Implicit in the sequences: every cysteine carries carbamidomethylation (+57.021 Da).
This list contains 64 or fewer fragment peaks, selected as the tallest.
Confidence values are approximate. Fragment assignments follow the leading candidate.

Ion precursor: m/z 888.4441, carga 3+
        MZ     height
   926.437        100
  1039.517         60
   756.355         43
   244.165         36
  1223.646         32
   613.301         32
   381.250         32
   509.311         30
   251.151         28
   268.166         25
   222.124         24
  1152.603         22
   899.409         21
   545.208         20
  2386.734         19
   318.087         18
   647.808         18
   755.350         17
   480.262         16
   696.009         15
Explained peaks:
- internal HL, 251.15
- b3, 268.17
- b4, 381.25
- b5, 509.31
- y8, 926.44
- y9, 1039.52
- y10, 1152.60
- y11, 1223.65
Candidates: {"PGIIQIDDMNQSQALIGNNDEHLK": "90%"}
Modified residues: none | Monoisotopic mass: 2662.3021 Da | Error: +3.1 ppm | Intensity explained: 54% | Backbone bonds with an ion: 7 of 23 | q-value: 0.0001 | Observed mass: 2662.310 Da

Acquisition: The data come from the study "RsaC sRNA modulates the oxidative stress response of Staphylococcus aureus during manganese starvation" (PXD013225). The sample was obtained from Staphylococcus aureus. The sample: material: cytoplasmic proteins; method: label-free nanoLC-MS/MS. The peptides result from digestion with trypsin.